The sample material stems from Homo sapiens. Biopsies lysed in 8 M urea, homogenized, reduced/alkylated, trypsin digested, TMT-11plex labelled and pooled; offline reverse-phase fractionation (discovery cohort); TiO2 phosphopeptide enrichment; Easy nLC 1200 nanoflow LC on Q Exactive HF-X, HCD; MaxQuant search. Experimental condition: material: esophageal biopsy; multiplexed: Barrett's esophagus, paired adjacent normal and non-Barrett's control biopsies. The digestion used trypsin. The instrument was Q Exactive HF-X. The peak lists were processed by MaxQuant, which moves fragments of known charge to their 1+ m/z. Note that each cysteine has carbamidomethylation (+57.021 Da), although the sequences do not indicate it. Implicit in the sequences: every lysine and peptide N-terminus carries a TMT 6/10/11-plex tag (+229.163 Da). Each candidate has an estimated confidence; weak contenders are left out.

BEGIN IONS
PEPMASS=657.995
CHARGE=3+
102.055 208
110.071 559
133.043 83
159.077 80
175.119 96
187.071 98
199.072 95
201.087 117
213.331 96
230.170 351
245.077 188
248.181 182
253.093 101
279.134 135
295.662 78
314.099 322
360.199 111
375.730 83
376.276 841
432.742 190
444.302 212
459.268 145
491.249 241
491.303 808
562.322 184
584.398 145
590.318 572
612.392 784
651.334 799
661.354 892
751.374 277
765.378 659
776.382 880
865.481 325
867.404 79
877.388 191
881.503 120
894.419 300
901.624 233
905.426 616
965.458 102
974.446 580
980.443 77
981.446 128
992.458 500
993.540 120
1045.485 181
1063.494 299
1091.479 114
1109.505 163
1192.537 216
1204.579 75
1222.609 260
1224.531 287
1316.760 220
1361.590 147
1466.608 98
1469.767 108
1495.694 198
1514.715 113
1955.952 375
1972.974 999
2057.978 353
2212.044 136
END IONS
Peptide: ITPAHDQNDYEVGQR [0.99]
Mods: only the fixed ones | Chemical formula: C81[13C]4H131N24[15N]O29 | Calculated monoisotopic mass: 1970.9649 Da | Share of listed intensity explained: 19% | Bond coverage: 8 of 14 | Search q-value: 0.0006 | Observed mass: 1970.963 Da
Peak annotations: 612.392 b4, 110.071 imm. H, 230.170 intact tag, 751.374 y6, 444.302 b2, 102.055 imm. E, 1495.694 b11-H2O, 432.742 b6^2, 584.398 a4, 459.268 y4, 1091.479 y9-NH3, 360.199 y3, 175.119 y1, 980.443 y8, 1204.579 b9-NH3